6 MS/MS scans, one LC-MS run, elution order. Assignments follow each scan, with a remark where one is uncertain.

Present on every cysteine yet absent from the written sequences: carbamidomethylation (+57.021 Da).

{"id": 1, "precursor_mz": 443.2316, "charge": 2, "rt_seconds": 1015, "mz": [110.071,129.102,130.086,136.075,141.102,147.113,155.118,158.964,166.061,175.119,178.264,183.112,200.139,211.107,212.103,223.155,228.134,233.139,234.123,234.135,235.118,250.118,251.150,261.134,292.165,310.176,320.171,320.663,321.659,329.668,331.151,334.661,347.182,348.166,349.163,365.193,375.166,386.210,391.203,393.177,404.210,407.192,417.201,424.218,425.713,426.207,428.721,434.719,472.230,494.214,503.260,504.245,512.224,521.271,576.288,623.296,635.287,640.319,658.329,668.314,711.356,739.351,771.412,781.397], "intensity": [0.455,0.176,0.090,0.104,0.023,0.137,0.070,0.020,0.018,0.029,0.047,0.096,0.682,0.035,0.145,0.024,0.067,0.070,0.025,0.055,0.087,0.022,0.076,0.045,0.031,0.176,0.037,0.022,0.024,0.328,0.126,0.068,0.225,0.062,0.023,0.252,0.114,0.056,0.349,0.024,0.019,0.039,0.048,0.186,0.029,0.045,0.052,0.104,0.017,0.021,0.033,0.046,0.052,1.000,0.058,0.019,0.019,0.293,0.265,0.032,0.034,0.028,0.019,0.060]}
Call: NLHPNYK (confidence 99%)
PTMs: none
Elemental formula: C40H60N12O11
Calculated mass: 884.4505 Da
Matched intensity: 74%
Residues whose order the peaks leave open: none
Fragment matches: 110.071 imm. H, 129.102 y1-H2O, 130.086 y1-NH3, 136.075 imm. Y, 147.113 y1, 200.139 a2, 211.107 b2-NH3, 212.103 int(PN), 223.155 int(LH-CO), 228.134 b2, 235.118 int(HP), 251.150 int(LH), 292.165 y2-H2O, 310.176 y2, 329.668 y5^2+, 347.182 b3-H2O, 348.166 b3-NH3, 349.163 int(HPN), 365.193 b3, 375.166 int(PNY), 386.210 y6^2+, 407.192 y3-NH3, 424.218 y3, 434.719 parent-NH3^2+, 503.260 y4-H2O, 504.245 y4-NH3, 512.224 int(HPNY), 521.271 y4, 576.288 b5, 658.329 y5, 711.356 a6, 739.351 b6, 771.412 y6

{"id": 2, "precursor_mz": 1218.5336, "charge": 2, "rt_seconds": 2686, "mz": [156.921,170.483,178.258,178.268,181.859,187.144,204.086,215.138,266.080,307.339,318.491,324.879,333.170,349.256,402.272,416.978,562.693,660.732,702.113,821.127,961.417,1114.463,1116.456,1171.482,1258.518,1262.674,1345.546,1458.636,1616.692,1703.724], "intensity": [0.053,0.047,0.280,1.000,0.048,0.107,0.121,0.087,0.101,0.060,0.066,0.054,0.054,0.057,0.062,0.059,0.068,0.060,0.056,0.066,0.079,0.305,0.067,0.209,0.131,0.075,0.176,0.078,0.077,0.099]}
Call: TLSQSSESGTLSSGPPGHTMEVSC (confidence 90%)
PTMs: only the fixed ones
Elemental formula: C97H158N28O41S2
Calculated mass: 2435.0581 Da
Matched intensity: 36%
Residues whose order the peaks leave open: T1-L2, S3-E7, G9-T10, P15-V22, S23-C24
Fragment matches: 187.144 a2, 215.138 b2, 266.080 y2, 1114.463 y10, 1171.482 y11, 1258.518 y12, 1345.546 y13, 1458.636 y14, 1616.692 y16, 1703.724 y17

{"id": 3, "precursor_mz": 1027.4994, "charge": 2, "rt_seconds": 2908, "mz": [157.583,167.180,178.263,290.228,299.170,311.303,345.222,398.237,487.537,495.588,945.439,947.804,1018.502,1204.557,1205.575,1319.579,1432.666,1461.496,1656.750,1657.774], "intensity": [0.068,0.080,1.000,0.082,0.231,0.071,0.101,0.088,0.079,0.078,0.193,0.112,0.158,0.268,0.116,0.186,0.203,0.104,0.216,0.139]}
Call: NALVSHLDGTTPVCEDIGR (confidence 90%)
PTMs: only the fixed ones
Elemental formula: C85H140N26O31S
Calculated mass: 2052.9899 Da
Matched intensity: 42%
Residues whose order the peaks leave open: N1-L3, S5-H6, G9-T11, P12-D16, I17-R19
Fragment matches: 299.170 b3, 345.222 y3, 398.237 b4, 945.439 y8, 1204.557 y11, 1319.579 y12, 1432.666 y13, 1656.750 y15

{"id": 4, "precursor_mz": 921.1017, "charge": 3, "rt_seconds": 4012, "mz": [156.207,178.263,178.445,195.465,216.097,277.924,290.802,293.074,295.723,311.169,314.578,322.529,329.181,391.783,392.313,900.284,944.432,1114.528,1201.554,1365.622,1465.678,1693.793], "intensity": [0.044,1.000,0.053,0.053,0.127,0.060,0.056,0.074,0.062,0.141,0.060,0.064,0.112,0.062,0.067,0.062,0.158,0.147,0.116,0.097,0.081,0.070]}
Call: NTLNPVWNEDLTYSGITDDDITHK (confidence 90%)
PTMs: none
Elemental formula: C120H181N31O44
Calculated mass: 2760.2879 Da
Matched intensity: 34%
Residues whose order the peaks leave open: N1-T2, N4-E9, D10-L11, T12-Y13, G15-I16, T17-K24
Fragment matches: 216.097 b2, 311.169 b3-H2O, 329.181 b3, 944.432 y8, 1114.528 y10, 1201.554 y11, 1465.678 y13, 1693.793 y15

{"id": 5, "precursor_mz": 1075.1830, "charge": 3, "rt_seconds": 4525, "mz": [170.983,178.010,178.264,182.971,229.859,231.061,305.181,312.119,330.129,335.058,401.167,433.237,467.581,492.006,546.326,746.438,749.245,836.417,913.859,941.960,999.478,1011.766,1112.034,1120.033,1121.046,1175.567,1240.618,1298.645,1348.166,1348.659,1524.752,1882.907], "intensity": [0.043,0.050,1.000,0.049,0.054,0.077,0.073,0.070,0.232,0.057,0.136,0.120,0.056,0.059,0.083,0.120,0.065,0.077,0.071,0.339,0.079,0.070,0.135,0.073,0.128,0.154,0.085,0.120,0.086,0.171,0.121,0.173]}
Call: DDVAQTNLQQIDPNFGSKEDFDSLLQSAK (confidence 99%)
PTMs: none
Elemental formula: C138H215N37O52
Calculated mass: 3222.5317 Da
Matched intensity: 54%
Residues whose order the peaks leave open: T6-N7, L8-Q9, Q10-I11, P13-N14, G16-D22, S23-L24, S27-K29
Fragment matches: 231.061 b2, 305.181 y3, 312.119 b3-H2O, 330.129 b3, 401.167 b4, 433.237 y4, 546.326 y5, 746.438 y7, 836.417 y15^2+, 941.960 y17^2+, 999.478 y18^2+, 1120.033 y20^2+, 1175.567 y21-NH3^2+, 1240.618 y22^2+, 1348.166 y24^2+, 1348.659 y24^2+ isotope, 1524.752 y14, 1882.907 y17

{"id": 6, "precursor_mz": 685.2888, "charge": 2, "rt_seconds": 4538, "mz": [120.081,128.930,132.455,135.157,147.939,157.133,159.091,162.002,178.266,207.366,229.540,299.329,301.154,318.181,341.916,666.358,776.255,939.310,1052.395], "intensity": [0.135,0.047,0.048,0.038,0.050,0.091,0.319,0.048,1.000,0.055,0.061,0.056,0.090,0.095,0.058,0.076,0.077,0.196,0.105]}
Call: YPGGDCSSDIWI (confidence 60%)
Fragment matches: 159.091 imm. W, 318.181 y2, 939.310 b9, 1052.395 b10

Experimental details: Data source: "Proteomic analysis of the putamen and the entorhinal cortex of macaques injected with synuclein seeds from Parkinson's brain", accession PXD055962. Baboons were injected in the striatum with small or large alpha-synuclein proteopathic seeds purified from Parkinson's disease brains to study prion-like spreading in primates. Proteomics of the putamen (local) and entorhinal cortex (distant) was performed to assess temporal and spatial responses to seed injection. Experimental condition: organism: Papio (baboon). The digestion used trypsin. Measured on Orbitrap Fusion Lumos (HCD).